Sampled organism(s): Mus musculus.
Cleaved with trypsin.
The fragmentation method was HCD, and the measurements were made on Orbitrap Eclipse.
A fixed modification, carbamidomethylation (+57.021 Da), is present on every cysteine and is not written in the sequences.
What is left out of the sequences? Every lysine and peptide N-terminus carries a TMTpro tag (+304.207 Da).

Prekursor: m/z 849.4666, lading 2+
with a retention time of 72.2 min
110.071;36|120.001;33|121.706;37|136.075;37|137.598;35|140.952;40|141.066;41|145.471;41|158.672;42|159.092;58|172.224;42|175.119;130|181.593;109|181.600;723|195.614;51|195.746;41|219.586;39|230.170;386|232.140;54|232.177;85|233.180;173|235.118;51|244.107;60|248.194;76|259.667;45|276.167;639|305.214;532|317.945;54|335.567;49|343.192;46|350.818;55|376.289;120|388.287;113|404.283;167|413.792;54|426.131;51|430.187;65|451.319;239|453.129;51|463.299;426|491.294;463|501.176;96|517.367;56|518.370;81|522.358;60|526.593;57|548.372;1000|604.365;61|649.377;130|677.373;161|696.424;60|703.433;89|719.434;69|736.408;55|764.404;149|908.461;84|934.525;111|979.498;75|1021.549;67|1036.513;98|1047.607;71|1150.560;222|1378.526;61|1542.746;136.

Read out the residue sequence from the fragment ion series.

Neutral mass 1696.919 Da (precursor m/z 849.4666, 2+).

From the C-terminus, the y series, with water plus one proton (19.018) as its origin:
y1 451.319: +432.301 = K(+304.21)
y2 548.372: +97.053 = P
y4 719.434: +171.062 = possibly G + N (order not shown)
y ion 934.525: +215.091 = possibly N + T, or Q + S (order not shown)
y ion 1021.549: +87.024 = S
From the last y ion to the whole peptide (MH+): 676.38 = maybe W + W, after taking off the terminal +304.21

Take a proton (1.007) as the start and read the b series from the N-terminus:
b1 491.294: +490.287 = W with the terminal +304.21
b2 677.373: +186.079 = W
b3 764.404: +87.031 = S
b5 908.461: +144.057 = possibly G + S (order not shown)
b6 979.498: +71.037 = A
b7 1036.513: +57.015 = G
b8 1150.560: +114.047 = N
How far from the last b ion to MH+ minus water? 529.36 = possibly K(+304.21) + P (order not shown)

Together the steps give WWS{144.057}AGNPK, with each open stretch written as its mass.

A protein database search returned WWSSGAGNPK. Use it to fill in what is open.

- SG: calculated 144.053, observed 144.057
The whole peptide comes to 1696.918 Da, against 1696.919 measured.

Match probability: 99%
Ions assigned: 451.319 y1; 548.372 y2; 719.434 y4; 934.525 y7; 1021.549 y8; 491.294 b1; 677.373 b2; 764.404 b3; 908.461 b5; 979.498 b6; 1036.513 b7; 1150.560 b8; 463.299 a1; 649.377 a2; 736.408 a3; 159.092 Imm-W; 305.214 whole tag